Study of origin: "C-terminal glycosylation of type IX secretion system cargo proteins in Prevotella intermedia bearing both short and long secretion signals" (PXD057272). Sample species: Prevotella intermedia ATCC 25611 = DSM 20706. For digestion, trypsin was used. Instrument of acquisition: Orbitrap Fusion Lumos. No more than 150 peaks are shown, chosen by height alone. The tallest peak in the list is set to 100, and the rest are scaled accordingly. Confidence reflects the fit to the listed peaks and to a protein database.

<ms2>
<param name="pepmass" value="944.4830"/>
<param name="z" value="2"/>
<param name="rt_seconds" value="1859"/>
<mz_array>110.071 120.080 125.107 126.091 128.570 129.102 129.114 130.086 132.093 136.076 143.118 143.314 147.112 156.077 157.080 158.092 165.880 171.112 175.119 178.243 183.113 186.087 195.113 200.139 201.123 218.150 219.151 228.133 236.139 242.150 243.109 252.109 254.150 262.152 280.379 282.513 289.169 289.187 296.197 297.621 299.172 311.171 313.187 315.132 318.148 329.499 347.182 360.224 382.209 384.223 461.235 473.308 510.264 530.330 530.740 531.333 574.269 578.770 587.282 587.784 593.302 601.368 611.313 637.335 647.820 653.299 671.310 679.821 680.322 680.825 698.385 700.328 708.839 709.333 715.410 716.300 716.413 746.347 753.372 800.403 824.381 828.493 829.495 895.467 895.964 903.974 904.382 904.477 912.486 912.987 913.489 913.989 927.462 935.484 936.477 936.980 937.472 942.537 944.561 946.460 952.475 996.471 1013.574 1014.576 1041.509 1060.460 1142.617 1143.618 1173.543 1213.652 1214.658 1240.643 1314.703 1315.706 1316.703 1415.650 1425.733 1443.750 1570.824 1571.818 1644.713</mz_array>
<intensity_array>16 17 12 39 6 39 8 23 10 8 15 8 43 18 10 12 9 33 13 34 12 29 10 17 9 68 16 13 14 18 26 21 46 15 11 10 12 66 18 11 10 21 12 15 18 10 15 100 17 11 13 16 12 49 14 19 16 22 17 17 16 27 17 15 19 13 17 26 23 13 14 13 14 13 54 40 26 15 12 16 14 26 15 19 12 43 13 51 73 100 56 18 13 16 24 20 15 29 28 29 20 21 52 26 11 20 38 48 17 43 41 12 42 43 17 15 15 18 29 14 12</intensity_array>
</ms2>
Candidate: [Acetyl]-KM[Oxidation]GAQTAEANINAGIAAAK
Conf.: 90%
Modifications: acetylation on the N-terminus and oxidation on M2; Precursor mass error: -0.3 ppm; Matched intensity: 66%; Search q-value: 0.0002; Measured neutral mass: 1886.951 Da; Order not fixed by the main ion series: G3-Q5
Identified fragments: y4 (360.224), parent-CH4SO++ isotope (912.987), parent-CH4SO++ (912.486), y2 (218.150), y3 (289.187), parent-CH4SO++ 2nd isotope (913.489), y8 (715.410), y11 (1013.574), y6 (530.330), y12 isotope (1143.618), b2-CH4SO (254.150), y1 (147.112), y13 (1213.652), y14 isotope (1315.706), y14 (1314.703), y13 isotope (1214.658), y1-H2O (129.102), y12 (1142.617), b1 (171.112), y17 (1570.824), internal AN (186.087), y10 (942.537), y7 (601.368), y8 isotope (716.413), y11 isotope (1014.576), internal NAG (243.109), y9 (828.493), b13++ (679.821), b13++ isotope (680.322), y1-NH3 (130.086), b11-NH3++ (578.770), b3-CH4SO (311.171), b10-CH4SO (996.471), y6 isotope (531.333), internal AGI (242.150), b2 (318.148), parent-CH4SO++ 3rd isotope (913.989), b13-NH3++ (671.310), b6-CH4SO (611.313), b4-CH4SO (382.209), y2-H2O (200.139), b11++ (587.282), y14 2nd isotope (1316.703), b11++ isotope (587.784), y5 (473.308), b5 (574.269), y2 isotope (219.151), parent-H2O++ (935.484), b14 (1415.650), y9 isotope (829.495), internal EAN (315.132), a1 (143.118), y15-NH3 (1425.733), b7 (746.347), y17 isotope (1571.818), b10++ (530.740), y8-NH3 (698.385), internal NI (228.133), b13++ 2nd isotope (680.825), internal AN-CO (158.092), b5-CH4SO (510.264), internal AGIA (313.187), internal ANI (299.172), y2-NH3 (201.123)